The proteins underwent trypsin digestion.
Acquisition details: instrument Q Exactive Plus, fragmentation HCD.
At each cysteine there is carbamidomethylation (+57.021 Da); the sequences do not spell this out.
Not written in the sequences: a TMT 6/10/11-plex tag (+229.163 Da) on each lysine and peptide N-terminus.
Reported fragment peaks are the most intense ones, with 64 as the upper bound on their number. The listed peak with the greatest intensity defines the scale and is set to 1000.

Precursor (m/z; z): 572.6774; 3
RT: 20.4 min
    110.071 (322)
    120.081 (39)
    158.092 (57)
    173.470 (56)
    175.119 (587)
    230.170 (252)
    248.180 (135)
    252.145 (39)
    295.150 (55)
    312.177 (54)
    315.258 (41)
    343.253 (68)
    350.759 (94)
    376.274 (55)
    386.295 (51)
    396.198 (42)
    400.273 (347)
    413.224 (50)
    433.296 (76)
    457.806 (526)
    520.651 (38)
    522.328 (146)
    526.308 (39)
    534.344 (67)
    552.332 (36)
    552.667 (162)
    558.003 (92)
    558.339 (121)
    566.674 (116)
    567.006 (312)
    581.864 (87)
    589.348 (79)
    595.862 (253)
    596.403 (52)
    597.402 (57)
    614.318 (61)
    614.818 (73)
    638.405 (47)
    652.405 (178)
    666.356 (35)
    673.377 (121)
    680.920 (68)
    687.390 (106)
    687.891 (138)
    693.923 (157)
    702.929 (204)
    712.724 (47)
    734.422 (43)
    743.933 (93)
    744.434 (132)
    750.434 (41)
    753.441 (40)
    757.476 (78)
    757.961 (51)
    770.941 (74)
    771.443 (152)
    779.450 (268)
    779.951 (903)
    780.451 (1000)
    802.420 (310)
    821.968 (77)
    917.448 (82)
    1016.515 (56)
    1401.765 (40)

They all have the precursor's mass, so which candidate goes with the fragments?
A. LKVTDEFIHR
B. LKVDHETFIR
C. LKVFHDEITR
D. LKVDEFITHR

D.

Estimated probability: 99%
Marked peaks: 110.071 imm. H | 120.081 imm. F | 158.092 y(1)-NH3 | 175.119 y(1) | 230.170 intact tag | 295.150 y(2)-NH3 | 312.177 y(2) | 315.258 a(1) | 343.253 b(1) | 350.759 b(2)++ | 396.198 y(3)-NH3 | 413.224 y(3) | 457.806 b(4)++ | 522.328 b(5)++ | 526.308 y(4) | 566.674 precursor-H2O+++ | 567.006 precursor-NH3+++ | 595.862 b(6)++ | 652.405 b(7)++ | 673.377 y(5) | 687.390 y(9)++ | 687.891 y(9)++ iso1 | 693.923 b(8)-H2O++ | 702.929 b(8)++ | 802.420 y(6) | 917.448 y(7) | 1016.515 y(8)